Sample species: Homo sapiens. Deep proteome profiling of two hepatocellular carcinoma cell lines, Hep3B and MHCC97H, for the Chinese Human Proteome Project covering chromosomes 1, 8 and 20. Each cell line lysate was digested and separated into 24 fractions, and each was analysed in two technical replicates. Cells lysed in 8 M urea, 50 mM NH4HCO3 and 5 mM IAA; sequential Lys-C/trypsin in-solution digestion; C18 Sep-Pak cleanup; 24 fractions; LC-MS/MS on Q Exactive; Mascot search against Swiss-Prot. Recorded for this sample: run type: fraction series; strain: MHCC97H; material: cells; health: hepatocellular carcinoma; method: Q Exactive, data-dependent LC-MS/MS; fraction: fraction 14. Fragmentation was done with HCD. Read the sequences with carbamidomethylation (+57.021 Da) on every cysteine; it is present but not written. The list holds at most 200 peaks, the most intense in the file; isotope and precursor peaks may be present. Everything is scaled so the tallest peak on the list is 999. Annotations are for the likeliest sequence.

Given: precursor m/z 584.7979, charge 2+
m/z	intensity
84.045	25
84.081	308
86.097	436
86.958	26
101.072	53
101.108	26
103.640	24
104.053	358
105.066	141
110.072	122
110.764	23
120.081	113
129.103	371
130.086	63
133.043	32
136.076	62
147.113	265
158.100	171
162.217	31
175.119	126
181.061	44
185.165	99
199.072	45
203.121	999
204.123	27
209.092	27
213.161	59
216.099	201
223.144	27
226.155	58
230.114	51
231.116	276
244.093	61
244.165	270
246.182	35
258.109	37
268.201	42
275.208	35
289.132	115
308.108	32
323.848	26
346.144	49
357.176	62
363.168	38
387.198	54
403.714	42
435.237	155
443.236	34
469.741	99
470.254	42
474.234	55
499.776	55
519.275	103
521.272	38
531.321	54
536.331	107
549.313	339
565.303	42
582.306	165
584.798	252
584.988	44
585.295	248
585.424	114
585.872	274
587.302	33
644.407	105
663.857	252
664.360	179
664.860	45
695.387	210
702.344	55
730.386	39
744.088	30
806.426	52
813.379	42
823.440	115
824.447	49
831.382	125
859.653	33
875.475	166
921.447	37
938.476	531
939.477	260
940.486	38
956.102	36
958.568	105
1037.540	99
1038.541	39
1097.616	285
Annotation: y1 at 147.11, y2 at 275.21, y3 at 435.24, y4 at 582.31, y5 at 695.39, y6 at 823.44, y7 at 938.48, y7^2 at 469.74, y8 at 1037.54, y8^2 at 519.28, b2 at 231.12, b3 at 346.14, y1-H2O at 129.10, y1-NH3 at 130.09, y6-NH3 at 806.43, y6-NH3^2 at 403.71, y7-NH3 at 921.45, a2 at 203.12, prec^2 at 584.80, internal DQ-CO at 216.10, internal DQ at 244.09, internal CK at 289.13, internal FC at 308.11, internal DQL at 357.18, Q-NH3 immonium at 84.05, K-NH3 immonium at 84.08, L/I immonium at 86.10, Q immonium at 101.07, K immonium at 101.11, M immonium at 104.05, F immonium at 120.08, C(cam) immonium at 133.04, a2 13C at 204.12, prec^2 13C at 585.30, y6 13C at 824.45, y7 13C at 939.48, y7 13C2 at 940.49, y8 13C at 1038.54
Plausible peptides:
1) MVDQLFCKK [99%]
Formula: C51H85N13O14S2
Calculated mass: 1167.5780 Da
Precursor mass error: +2.7 ppm
Bond coverage: 8 of 8
Observed mass: 1167.581 Da
Residues whose order the peaks leave open: none